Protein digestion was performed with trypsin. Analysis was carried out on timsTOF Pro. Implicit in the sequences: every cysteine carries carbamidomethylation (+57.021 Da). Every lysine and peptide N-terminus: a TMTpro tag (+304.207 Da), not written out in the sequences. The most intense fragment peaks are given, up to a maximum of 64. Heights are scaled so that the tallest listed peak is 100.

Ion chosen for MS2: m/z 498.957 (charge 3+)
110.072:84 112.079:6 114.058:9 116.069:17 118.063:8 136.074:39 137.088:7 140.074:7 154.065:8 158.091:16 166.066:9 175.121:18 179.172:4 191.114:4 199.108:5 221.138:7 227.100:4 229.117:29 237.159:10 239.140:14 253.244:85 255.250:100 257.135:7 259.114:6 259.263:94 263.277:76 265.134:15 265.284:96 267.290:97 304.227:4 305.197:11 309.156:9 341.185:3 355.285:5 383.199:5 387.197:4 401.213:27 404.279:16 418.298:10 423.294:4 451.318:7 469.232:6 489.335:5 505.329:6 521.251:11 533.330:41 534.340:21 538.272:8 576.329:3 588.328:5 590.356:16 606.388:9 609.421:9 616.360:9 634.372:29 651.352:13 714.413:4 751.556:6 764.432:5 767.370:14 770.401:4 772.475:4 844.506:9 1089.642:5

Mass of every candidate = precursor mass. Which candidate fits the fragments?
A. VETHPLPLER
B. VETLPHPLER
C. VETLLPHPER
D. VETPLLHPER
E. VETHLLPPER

VETPLLHPER, choice D. Number of matched b and y ions: 4 for A, 6 for B, 6 for C, 9 for D and 5 for E.

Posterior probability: 99%
Assignments: 175.121 -> y1 | 401.213 -> y3 | 538.272 -> y4 | 651.352 -> y5 | 764.432 -> y6 | 404.279 -> b1 | 533.330 -> b2 | 634.372 -> b3 | 844.506 -> b5 | 158.091 -> y1-NH3 | 383.199 -> y3-H2O | 521.251 -> y4-NH3 | 616.360 -> b3-H2O | 505.329 -> a2 | 606.388 -> a3 | 110.072 -> Imm-H